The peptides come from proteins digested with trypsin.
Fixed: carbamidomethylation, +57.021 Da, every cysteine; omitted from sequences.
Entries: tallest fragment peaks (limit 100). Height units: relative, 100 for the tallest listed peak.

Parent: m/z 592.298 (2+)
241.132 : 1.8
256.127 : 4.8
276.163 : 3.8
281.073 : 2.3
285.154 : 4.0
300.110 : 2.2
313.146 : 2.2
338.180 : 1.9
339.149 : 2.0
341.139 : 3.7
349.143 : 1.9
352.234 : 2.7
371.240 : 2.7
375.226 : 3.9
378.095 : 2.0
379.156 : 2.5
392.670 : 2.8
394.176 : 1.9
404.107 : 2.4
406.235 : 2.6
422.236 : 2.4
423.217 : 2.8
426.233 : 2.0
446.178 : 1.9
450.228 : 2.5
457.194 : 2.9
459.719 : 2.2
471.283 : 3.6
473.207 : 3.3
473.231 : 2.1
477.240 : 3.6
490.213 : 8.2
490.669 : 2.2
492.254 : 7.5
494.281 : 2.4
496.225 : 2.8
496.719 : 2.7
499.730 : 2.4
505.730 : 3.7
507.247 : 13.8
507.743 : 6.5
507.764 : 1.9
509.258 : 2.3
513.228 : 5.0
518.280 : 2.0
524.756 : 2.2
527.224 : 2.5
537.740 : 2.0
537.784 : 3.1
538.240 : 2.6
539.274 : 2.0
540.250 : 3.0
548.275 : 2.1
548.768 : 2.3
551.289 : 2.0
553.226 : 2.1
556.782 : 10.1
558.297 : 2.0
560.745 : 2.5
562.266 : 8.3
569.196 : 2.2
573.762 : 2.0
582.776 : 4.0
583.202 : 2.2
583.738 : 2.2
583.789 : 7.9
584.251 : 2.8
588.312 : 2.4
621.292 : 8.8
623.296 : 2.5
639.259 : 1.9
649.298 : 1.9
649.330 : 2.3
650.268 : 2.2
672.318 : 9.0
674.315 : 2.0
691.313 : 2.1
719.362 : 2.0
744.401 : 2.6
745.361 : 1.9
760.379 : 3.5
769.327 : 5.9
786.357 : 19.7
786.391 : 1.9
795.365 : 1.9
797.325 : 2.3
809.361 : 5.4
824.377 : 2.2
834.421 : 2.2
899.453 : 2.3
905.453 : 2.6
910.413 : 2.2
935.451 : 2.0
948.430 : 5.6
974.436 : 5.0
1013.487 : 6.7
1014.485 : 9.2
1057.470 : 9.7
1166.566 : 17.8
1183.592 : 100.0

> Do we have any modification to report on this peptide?
No modification to report.

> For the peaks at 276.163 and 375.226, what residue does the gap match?
The separation is 99.063, consistent with valine (V) at residue mass 99.068.

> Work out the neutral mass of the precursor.
1182.581 Da = 2 × (m/z − 1.00728).

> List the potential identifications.
- AVNINCHVTR	confident

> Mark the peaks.
276.163 [y(2)], 375.226 [y(3)], 786.357 [y(6)], 899.453 [y(7)], 450.228 [y(7)^2], 1013.487 [y(8)], 507.247 [y(8)^2], 556.782 [y(9)^2], 285.154 [b(3)], 672.318 [b(6)], 809.361 [b(7)], 769.327 [y(6)-NH3], 548.275 [y(9)-NH3^2], 494.281 [b(5)-H2O], 583.789 [precursor-NH3^2], 1183.592 [precursor], 338.180 [internal HVT]